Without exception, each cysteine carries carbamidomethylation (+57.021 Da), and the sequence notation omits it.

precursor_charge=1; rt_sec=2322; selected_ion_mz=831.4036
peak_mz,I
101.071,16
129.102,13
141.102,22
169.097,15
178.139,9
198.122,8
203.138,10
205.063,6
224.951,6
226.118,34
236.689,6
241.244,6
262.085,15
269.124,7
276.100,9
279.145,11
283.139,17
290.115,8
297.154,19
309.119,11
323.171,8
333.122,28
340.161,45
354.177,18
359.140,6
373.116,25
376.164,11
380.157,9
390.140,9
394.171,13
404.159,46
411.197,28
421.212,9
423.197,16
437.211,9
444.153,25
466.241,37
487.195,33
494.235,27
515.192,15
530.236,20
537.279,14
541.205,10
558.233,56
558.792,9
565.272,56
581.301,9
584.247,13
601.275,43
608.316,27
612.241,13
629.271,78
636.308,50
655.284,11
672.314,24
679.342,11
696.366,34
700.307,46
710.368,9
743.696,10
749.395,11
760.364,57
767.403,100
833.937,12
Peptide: APQGGM[Oxidation]AAL - firm, 99%
Calculated monoisotopic mass: 830.3956 Da; Error: +0.8 ppm; Intensity explained: 66%; Bonds covered: 8 of 8; From protein: Alpha-adducin (ADD1, P35611); Residues whose order the peaks leave open: none
Peaks accounted for: y2 at 203.138 | y4 at 421.212 | y8 at 760.364 | b2 at 169.097 | b3 at 297.154 | b4 at 354.177 | b5 at 411.197 | b6 at 558.233 | b7 at 629.271 | b8 at 700.307 | y8-64 at 696.366 | b5-17 at 394.171 | b6-64 at 494.235 | b6-17 at 541.205 | b7-64 at 565.272 | b7-17 at 612.241 | b8-64 at 636.308 | a2 at 141.102 | a6 at 530.236 | a7 at 601.275 | a8 at 672.314 | precursor-64 at 767.403 | internal GGM[Oxidation] at 262.085 | internal GM[Oxidation]A at 276.100 | internal PQG at 283.139 | internal M[Oxidation]AA at 290.115 | internal GGM[Oxidation]A at 333.122 | internal PQGG at 340.161 | internal PQGGM[Oxidation] at 487.195 | immonium Q at 101.071

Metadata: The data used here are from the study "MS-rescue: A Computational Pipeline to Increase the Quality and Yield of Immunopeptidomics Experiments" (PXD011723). The sample analysed here came from Homo sapiens. Protease digestion: not performed. Acquisition instrument: Orbitrap Fusion Lumos.